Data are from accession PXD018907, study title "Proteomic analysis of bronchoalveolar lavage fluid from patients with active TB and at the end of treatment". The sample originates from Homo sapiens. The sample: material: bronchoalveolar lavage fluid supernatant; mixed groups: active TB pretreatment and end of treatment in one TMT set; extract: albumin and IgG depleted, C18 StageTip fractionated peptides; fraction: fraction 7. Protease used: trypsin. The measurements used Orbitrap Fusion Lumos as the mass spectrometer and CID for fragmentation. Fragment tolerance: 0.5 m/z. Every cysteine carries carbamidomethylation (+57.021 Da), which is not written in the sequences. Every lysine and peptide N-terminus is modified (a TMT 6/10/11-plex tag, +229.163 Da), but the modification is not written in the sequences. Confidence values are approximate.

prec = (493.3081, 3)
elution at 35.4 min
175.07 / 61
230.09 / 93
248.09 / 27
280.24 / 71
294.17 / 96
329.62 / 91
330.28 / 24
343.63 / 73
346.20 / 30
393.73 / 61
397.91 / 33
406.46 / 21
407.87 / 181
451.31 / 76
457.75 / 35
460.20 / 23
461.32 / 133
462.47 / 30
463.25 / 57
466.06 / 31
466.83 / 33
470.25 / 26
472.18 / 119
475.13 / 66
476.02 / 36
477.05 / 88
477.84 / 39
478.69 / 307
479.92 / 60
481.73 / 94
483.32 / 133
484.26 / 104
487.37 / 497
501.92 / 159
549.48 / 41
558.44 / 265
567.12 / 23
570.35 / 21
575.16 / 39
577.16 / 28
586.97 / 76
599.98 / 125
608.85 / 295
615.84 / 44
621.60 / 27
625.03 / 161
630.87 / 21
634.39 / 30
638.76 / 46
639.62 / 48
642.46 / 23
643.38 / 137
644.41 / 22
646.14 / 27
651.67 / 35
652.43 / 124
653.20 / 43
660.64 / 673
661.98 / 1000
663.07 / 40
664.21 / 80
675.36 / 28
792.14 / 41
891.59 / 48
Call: KVQSTITSR (prob. 99%)
Precursor mass error: -0.3 ppm | Explained intensity: 32% | Protein's organism: Homo sapiens | Order taken from the database: V2-Q3
What each peak is: [(487.37, "parent-H2O^3"), (608.85, "b7^2"), (558.44, "b6^2"), (407.87, "b3^2"), (501.92, "b5^2"), (643.38, "b8-H2O^2"), (599.98, "b7-H2O^2"), (652.43, "b8^2"), (294.17, "b1^2"), (664.21, "y6"), (451.31, "b4^2"), (175.07, "y1"), (891.59, "y8")]